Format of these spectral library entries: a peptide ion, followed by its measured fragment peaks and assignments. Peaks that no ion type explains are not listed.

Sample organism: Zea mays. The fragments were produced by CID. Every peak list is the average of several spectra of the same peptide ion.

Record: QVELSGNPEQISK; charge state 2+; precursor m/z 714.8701
228.131 6 b2
234.140 8 y2
339.159 8 b3-H2O
340.144 14 b3-NH3
347.223 8 y3
355.155 7 int PEQ
357.169 19 b3
452.242 8 b4-H2O
453.228 14 b4-NH3
468.237 5 int PEQI
470.253 12 b4
475.279 7 y4
540.257 16 b5-NH3
557.282 8 b5
601.300 6 y11++
701.372 64 y6
705.854 100 prec-H2O++
710.339 8 b7-H2O
711.324 10 b7-NH3
728.345 11 b7
815.414 13 y7
872.434 49 y8
941.452 5 y9-H2O
959.465 67 y9
1072.548 27 y10
1201.591 27 y11
Probability correct: 99%

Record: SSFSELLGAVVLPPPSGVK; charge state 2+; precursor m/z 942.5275
330.160 1 int SEL
477.226 2 int FSEL
520.196 13 b5-H2O
538.204 9 b5
584.333 10 y6
623.297 6 a6
633.276 12 b6-H2O
651.287 16 b6
681.383 100 y7
736.382 8 a7
746.362 11 b7-H2O
747.354 2 b7-H2O isotope
764.368 19 b7
794.463 26 y8
803.381 5 b8-H2O
821.391 8 b8
874.414 9 b9-H2O
892.428 11 b9
893.532 33 y9
973.492 3 b10-H2O
991.495 15 b10
992.601 13 y10
1063.639 9 y11
1072.568 2 b11-H2O
1090.567 6 b11
1120.656 27 y12
1233.744 9 y13
1346.806 3 y14
Probability correct: 99%

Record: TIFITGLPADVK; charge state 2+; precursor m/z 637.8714
187.141 5 a2
215.134 9 b2
246.176 4 y2
284.118 5 int PAD
344.192 3 b3-H2O
361.202 3 y3
362.201 25 b3
383.185 6 int PADV
419.224 4 int FITG
432.235 3 y4
475.283 4 b4
511.280 4 y5-H2O
521.792 4 y10-H2O++
529.289 61 y5
576.333 3 b5
615.342 4 b6-H2O
633.352 3 b6
642.372 8 y6
699.393 46 y7
782.428 3 y8-H2O
800.440 100 y8
913.523 39 y9
1060.589 43 y10
Probability correct: 99%

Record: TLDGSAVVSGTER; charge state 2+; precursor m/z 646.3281
330.159 21 b3
462.225 16 y4
474.211 11 b5
527.237 20 b6-H2O
545.248 16 b6
549.256 54 y5
595.797 5 y12++
626.305 8 b7-H2O
637.312 15 prec-H2O++
644.317 17 b7
648.321 94 y6
725.371 8 b8-H2O
747.390 68 y7
818.423 52 y8
905.455 28 y9
962.481 54 y10
1077.503 100 y11
Probability correct: 99%

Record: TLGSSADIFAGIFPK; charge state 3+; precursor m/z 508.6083
215.135 23 b2
244.162 78 y2
276.131 12 int FAG
390.221 30 y7++
391.230 58 y3
504.310 10 y4
561.333 70 y5
614.276 18 b7-H2O
632.285 86 b7
632.369 100 y6
727.354 20 b8-H2O
745.368 24 b8
779.438 43 y7
Probability correct: 99%